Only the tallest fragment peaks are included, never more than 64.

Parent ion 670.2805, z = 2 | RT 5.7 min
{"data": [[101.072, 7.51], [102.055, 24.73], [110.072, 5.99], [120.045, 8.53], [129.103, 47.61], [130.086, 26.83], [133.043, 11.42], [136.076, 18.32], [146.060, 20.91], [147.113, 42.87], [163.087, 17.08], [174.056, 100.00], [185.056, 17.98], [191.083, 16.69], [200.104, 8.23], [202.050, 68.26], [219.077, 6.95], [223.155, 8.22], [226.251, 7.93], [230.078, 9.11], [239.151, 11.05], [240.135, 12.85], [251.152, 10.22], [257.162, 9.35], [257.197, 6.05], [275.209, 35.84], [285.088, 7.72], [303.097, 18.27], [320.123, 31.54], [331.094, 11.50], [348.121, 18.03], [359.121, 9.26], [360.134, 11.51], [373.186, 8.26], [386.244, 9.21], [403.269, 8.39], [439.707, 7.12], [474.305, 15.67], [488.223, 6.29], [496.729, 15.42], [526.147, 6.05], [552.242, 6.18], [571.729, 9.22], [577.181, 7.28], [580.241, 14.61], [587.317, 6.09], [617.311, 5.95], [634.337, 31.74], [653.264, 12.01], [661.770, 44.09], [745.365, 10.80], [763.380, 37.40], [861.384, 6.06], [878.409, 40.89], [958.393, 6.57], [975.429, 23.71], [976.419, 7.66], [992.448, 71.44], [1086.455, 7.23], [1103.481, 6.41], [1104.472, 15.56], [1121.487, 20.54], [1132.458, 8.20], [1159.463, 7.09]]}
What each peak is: immonium Q = 101.072, immonium E = 102.055, y(1)-18 = 129.103, y(1)-17 = 130.086, immonium C(cam) = 133.043, y(1) = 147.113, a(1) = 191.083, int(AQ) = 200.104, int(ND) = 230.078, int(QK) = 257.162, y(2)-18 = 257.197, y(2) = 275.209, a(2) = 320.123, b(2) = 348.121, int(END) = 359.121, int(C[Carbamidomethyl]AQ) = 360.134, y(6)-18^2 = 373.186, y(3)-17 = 386.244, y(3) = 403.269, y(7)^2 = 439.707, y(4) = 474.305, y(8)^2 = 496.729, y(9)-18^2 = 552.242, y(5)-17 = 617.311, y(5) = 634.337, parent-17^2 = 661.770, y(6)-18 = 745.365, y(6) = 763.380, y(7)-17 = 861.384, y(7) = 878.409, y(8)-17 = 975.429, y(8) = 992.448, y(9)-18 = 1103.481, y(9)-17 = 1104.472, y(9) = 1121.487
First choice: W[Dioxidation]ENDEC[Carbamidomethyl]AQKK
Assignment confidence: highly likely
Modified residues: dioxidation on W1 and carbamidomethylation on C6; Elemental formula: C54H82N16O22S; Explained intensity: 61%; Cleavages seen: 9 of 9; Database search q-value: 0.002; Observed mass: 1338.546 Da; Residues the ladder does not order: none

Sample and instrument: Proteins were digested with trypsin. The instrument used was Orbitrap Exploris 480.